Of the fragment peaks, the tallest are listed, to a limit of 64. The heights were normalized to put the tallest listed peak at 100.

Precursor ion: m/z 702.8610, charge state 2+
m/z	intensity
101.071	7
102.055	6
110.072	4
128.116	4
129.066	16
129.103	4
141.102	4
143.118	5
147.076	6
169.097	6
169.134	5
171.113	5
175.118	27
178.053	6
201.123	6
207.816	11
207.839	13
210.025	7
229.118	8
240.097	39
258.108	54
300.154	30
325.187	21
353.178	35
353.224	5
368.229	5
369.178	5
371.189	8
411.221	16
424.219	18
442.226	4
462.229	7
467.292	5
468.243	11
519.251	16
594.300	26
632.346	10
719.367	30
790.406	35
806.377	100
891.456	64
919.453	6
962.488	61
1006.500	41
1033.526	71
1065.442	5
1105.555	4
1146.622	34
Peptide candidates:
1. LDAVSIPDGYAQR 99%
Error: +2.1 ppm
Backbone bonds with an ion: 7 of 12
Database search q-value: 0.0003
Protein match: Phosphatase (RAM_47580, A0A9R0UFK4)
Position in protein: 103-115
Order taken from the database: L1-D2, P7-D8, G9-Q12
Fragment annotation: 175.118 = y1; 594.300 = y5; 806.377 = y7; 919.453 = y8; 1006.500 = y9; 1105.555 = y10; 229.118 = b2; 300.154 = b3; 468.243 = b5-H2O; 201.123 = a2; 101.071 = imm Q
Apparently also in the isolation window: EQIAATASISAADR, 2+, precursor 702.36. Ions: 258.108 = b2; 371.189 = b3; 442.226 = b4; 519.251 = y5; 719.367 = y7; 790.406 = y8; 891.456 = y9; 962.488 = y10; 1033.526 = y11

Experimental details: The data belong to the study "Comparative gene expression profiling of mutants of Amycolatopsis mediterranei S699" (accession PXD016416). The sample under study is from Amycolatopsis mediterranei S699. Experimental condition: material: cells. Digested with trypsin. Data were collected on Q Exactive.